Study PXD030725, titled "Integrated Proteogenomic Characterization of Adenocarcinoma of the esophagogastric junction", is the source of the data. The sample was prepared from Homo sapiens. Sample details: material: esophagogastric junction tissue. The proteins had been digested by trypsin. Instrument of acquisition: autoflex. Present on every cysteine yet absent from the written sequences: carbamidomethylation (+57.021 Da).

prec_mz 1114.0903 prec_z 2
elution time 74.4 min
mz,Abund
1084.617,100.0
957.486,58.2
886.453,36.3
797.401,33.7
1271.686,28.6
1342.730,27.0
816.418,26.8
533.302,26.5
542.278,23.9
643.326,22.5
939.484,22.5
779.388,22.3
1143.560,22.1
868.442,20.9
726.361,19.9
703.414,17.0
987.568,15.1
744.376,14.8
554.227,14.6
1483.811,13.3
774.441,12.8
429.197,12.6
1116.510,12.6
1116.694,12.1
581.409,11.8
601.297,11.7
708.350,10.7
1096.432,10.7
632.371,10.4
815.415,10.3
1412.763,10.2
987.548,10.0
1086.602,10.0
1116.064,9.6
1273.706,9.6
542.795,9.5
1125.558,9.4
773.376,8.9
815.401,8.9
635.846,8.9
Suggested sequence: LIDAETTAAAWPNVAAVSITGR (0.99)
Modifications: none; Formula: C98H159N27O32; Calculated mass: 2226.1644 Da; Mass error: +0.7 ppm; Cleavages seen: 12 of 21; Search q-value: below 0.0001; Species: Homo sapiens; Neutral mass: 2226.166 Da; Order not fixed by the main ion series: L1-E5, N13-V14, S18-R22
What each peak is: 429.197 -> int. IDAE; 533.302 -> y5; 542.278 -> b5; 632.371 -> y6; 635.846 -> y12++; 643.326 -> b6; 703.414 -> y7; 726.361 -> b7-H2O; 744.376 -> b7; 774.441 -> y8; 797.401 -> b8-H2O; 815.415 -> b8; 868.442 -> b9-H2O; 886.453 -> b9; 939.484 -> b10-H2O; 957.486 -> b10; 987.568 -> y10; 1084.617 -> y11; 1125.558 -> b11-H2O; 1143.560 -> b11; 1412.763 -> y14; 1483.811 -> y15